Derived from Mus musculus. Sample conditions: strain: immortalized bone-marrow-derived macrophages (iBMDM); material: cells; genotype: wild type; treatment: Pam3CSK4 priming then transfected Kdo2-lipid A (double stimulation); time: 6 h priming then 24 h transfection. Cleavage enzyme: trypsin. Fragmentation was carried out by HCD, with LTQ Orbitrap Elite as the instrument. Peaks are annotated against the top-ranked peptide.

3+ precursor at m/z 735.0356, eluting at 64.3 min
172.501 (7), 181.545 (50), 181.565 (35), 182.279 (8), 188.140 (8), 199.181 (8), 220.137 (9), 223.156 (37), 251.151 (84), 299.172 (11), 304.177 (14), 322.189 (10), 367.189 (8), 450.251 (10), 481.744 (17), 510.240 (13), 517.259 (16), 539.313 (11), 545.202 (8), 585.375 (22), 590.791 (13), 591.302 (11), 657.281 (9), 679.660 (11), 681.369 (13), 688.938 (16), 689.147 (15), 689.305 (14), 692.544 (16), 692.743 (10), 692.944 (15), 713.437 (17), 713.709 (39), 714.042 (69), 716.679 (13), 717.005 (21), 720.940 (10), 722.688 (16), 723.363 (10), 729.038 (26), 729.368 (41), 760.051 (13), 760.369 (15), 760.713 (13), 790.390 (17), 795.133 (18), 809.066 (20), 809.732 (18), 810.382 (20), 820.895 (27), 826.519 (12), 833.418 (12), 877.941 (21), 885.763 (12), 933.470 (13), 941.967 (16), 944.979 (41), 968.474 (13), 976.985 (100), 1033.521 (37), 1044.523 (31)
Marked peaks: 585.375: y5+; 713.437: y6+ +Q; 826.519: y7+ +I; 539.313: y9++ +HN; 820.895: y14++; 976.985: y17++ +AQI; 1033.521: y18++ +L; 251.151: b2+ +HL; 322.189: b3+ +A; 450.251: b4+ +Q; 689.305: b12++; 944.979: y17-CH4SO++; 968.474: y17-NH3++; 304.177: b3-H2O+; 223.156: a2+; 713.709: parent-CH4SO+++; 729.038: parent-H2O+++; 729.368: parent-NH3+++; 299.172: int QIG; 714.042: parent-CH4SO+++ isotope
Putative peptide: HLAQIGDEM[Oxidation]DHNIQPTLVR, near certain, 99%
Mods: oxidation on M9
Precursor mass error: -0.1 ppm
Matched intensity: 50%
Backbone bonds with an ion: 9 of 18
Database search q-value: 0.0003
Source protein: BH3-interacting domain death agonist (Bid, P70444)
Measured neutral mass: 2202.085 Da